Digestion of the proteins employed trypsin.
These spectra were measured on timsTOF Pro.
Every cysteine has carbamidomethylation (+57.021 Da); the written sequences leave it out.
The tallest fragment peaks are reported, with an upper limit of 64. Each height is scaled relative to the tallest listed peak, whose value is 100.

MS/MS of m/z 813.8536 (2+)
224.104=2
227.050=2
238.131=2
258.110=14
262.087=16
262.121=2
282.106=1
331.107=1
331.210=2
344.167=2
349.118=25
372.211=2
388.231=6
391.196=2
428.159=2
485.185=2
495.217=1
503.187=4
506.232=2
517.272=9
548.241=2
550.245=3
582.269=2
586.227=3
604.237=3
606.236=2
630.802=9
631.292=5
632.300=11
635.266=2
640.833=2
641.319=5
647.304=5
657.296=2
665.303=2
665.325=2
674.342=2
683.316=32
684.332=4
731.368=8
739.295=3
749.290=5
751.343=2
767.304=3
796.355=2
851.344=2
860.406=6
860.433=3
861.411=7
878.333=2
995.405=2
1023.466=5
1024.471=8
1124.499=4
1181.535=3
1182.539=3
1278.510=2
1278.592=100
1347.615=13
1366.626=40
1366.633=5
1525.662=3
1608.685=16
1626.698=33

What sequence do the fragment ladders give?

Precursor m/z = 813.8536, charge = 2+, neutral mass = 1625.693 Da.

y ladder, read from the C-terminal end, beginning with water plus a proton (19.018):
y? 331.210: +312.192 = a mass that would fit R + R
y? 388.231: +57.021 = G
y? 517.272: +129.041 = E
y? 632.300: +115.028 = D
y? 731.368: +99.068 = V
y? 860.406: +129.038 = E
y? 1023.466: +163.060 = Y
y? 1181.535: +158.069 = maybe A + S, or G + T; order not shown
y? 1278.592: +97.057 = P
y? 1525.662: +247.070 = maybe C(+57.02) + S; order not shown
Whole peptide (MH+) minus the last y ion: 101.04 = T

b series (read from the N-terminus; start 1.007, a proton):
b2 262.087: +261.080 = maybe C(+57.02) + T, or M(+15.99) + N; order not shown
b3 349.118: +87.031 = S
b5 503.187: +154.069 = maybe G + P; order not shown
b6 604.237: +101.050 = T
b7 767.304: +163.067 = Y
b9 995.405: +228.101 = maybe D + L/I, or E + V, or M + P, or N + N; order not shown

Across the two ladders, b 262.087 to the complement of y 1525.662: 160.04 = C(+57.02)
Across the two ladders, b 503.187 to the complement of y 1181.535: 57.01 = G

These singly charged ions give only part of the sequence: TCSPGTYEVDEG<gap 312.192>.

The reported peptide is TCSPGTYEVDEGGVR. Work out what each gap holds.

312.192: GVR, 312.191 by calculation
Its calculated mass is 1625.699 Da, and the precursor gives 1625.693.

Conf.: very strong, 99%
Interpreted peaks: 262.087: b2+, 331.107: b3-H2O+, 331.210: y3+, 349.118: b3+, 388.231: y4+, 428.159: b4-H2O+, 485.185: b5-H2O+, 503.187: b5+, 517.272: y5+, 582.269: y11-H2O++, 586.227: b6-H2O+, 604.237: b6+, 630.802: y12-H2O++, 631.292: y12-NH3++, 632.300: y6+, 647.304: internal PGTYEV, 683.316: y13++, 731.368: y7+, 749.290: b7-H2O+, 767.304: b7+, 860.406: y8+, 878.333: b8-H2O+, 995.405: b9+, 1023.466: y9+, 1181.535: y11+, 1182.539: y11+ M+1, 1278.510: b12-H2O+, 1278.592: y12+, 1347.615: y13-H2O+, 1525.662: y14+, 1626.698: prec+